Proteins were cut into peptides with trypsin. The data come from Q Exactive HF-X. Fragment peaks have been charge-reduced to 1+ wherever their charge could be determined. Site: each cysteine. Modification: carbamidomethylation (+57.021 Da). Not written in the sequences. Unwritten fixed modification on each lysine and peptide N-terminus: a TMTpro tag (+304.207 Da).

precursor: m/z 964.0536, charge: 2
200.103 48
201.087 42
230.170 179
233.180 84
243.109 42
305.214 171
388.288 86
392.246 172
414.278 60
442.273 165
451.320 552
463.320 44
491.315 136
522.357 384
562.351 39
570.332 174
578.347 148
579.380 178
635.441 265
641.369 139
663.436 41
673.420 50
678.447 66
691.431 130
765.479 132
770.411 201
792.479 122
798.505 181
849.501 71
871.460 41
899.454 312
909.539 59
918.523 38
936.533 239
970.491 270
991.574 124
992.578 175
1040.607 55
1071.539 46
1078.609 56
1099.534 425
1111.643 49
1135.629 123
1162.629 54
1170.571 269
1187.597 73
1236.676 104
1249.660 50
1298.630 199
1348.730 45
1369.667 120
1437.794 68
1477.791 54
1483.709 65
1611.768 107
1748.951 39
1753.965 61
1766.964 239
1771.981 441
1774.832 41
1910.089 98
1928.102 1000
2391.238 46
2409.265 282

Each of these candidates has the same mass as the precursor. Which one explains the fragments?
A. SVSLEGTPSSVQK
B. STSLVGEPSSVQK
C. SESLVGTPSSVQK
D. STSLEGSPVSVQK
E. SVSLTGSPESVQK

SVSLTGSPESVQK, option E.

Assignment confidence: 0.99
Fragment matches: 451.320 (y1); 936.533 (b7); 579.380 (y2); 392.246 (b1); 305.214 (tag ion); 578.347 (b3); 491.315 (b2); 765.479 (y4); 691.431 (b4); 991.574 (y6); 1135.629 (y8); 792.479 (b5); 1236.676 (y9); 849.501 (b6); 678.447 (y3); 1078.609 (y7); 1162.629 (b9); 673.420 (b4-H2O); 1249.660 (b10); 1348.730 (b11); 463.320 (a2); 663.436 (a4); 562.351 (y2-NH3); 918.523 (b7-H2O)